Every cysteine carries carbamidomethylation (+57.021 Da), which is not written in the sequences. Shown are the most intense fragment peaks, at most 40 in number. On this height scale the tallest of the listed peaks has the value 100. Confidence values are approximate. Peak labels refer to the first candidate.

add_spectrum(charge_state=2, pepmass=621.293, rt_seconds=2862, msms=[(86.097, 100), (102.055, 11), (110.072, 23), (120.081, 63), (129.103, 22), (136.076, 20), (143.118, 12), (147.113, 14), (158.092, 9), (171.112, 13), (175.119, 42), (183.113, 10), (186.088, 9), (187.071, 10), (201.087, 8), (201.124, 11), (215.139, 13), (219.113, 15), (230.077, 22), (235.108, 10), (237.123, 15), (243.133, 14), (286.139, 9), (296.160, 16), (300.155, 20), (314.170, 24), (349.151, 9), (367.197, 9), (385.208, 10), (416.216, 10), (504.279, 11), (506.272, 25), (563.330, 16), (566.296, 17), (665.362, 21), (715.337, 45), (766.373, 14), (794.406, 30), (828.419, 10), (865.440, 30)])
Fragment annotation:
- 175.119: y1 +R
- 566.296: y4 +YVE
- 665.362: y5 +V
- 794.406: y6 +E
- 865.440: y7 +A
- 230.077: b3 +GGD
- 158.092: y1-NH3
- 300.155: int. AEV
- 102.055: imm. E
- 120.081: imm. F
- 136.076: imm. Y
Ranking:
* GGDFAEVYVER	99%
Molecular formula: C55H80N14O19 | Monoisotopic mass: 1240.5724 Da | Explained intensity: 36% | Cleavages seen: 6 of 10 | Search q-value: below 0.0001 | Protein: TldD protein (tldD, Q1D9D5) | Species: Myxococcus xanthus | Order not shown by the fragments: G1-D3, Y8-E10

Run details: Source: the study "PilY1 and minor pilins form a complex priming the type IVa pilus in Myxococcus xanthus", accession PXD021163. The material is from Myxococcus xanthus DK 1622. The study asks how PilY1 and four minor pilins contribute to type IVa pilus extension in Myxococcus xanthus. Label-free proteomics was used on whole-cell extracts of cells grown on CTT agar and on pull-downs of tagged PilY1.3 or PilW3 against tagged GFP controls, to find interaction partners within the pilus machine. Experimental condition: strain: DK1622 derivative. Enzyme: trypsin. The mass spectrometer was Q Exactive.